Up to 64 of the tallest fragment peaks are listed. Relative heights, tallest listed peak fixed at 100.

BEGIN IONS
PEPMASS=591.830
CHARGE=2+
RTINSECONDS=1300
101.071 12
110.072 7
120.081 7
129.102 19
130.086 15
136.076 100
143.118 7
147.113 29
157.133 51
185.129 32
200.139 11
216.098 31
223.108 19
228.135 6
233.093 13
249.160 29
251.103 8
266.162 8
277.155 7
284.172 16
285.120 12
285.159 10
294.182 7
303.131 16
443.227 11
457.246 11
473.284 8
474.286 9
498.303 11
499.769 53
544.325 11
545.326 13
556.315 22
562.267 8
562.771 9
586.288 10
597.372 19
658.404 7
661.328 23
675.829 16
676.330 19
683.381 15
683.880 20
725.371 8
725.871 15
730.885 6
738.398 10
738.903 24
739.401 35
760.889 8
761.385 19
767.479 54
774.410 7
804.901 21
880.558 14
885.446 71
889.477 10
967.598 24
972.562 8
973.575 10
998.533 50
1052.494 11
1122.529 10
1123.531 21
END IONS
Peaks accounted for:
147.113  y1
294.182  y2
457.246  y3
586.288  y4
885.446  y7
443.227  y7(2+)
998.533  y8
499.769  y8(2+)
556.315  y9(2+)
185.129  b2
597.372  b6
889.477  b8
129.102  y1-H2O
130.086  y1-NH3
277.155  y2-NH3
157.133  a2
285.159  internal IGN
120.081  Imm-F
136.076  Imm-Y
Ranking:
  ALIGNKEYFK | 0.99
Mods: none
Formula: C56H87N13O15
Theoretical neutral mass: 1181.6445 Da
Matched intensity: 44%
Cleavages seen: 7 of 9
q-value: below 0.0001
Protein: Xylose isomerase (xylA, F0RDG8)
Neutral mass: 1181.645 Da
Order not fixed by the main ion series: G4-K6

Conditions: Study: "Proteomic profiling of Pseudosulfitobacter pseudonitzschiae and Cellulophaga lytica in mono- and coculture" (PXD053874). Species in the dataset: Cellulophaga lytica and Pseudosulfitobacter pseudonitzschiae. Conditions of this sample: material: cells from agar colonies; medium: RMAR agar (1.2% agar). Cleaved with trypsin. Instrument and fragmentation method: Orbitrap Exploris 480, HCD.